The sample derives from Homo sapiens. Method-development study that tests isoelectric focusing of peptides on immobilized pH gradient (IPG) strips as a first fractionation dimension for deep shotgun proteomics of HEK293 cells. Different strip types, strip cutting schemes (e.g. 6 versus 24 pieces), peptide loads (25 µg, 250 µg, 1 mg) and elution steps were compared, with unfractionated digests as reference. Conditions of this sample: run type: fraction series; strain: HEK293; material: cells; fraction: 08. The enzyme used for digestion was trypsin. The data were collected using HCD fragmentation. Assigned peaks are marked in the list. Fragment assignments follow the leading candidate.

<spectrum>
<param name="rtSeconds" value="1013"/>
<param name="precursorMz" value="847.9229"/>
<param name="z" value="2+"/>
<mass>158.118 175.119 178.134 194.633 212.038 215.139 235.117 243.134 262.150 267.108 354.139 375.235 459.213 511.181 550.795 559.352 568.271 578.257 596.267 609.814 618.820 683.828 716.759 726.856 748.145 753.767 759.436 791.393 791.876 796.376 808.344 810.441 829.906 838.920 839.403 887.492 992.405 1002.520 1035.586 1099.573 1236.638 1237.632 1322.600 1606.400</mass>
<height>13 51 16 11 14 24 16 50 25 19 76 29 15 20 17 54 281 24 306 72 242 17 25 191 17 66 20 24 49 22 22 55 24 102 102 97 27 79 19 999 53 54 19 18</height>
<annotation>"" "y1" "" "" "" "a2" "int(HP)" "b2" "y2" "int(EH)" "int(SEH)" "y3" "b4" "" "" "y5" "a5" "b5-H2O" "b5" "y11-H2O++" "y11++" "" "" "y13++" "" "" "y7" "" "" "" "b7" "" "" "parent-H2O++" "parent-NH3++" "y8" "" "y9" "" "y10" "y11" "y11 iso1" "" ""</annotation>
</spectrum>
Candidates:
1. LESEHPDQAQ(deam)AILSR, probability 0.95
Modifications: deamidation on Q10 | Chemical formula: C71H115N21O27 | Monoisotopic mass: 1693.8271 Da | Backbone bonds with an ion: 10 of 14 | Protein match: Spectrin beta chain, non-erythrocytic 1 (SPTBN1, Q01082) | Residues: 1022-1036 | Species: Homo sapiens | Order not fixed by the main ion series: L1-E2, S3-E4, A9-Q10, A11-I12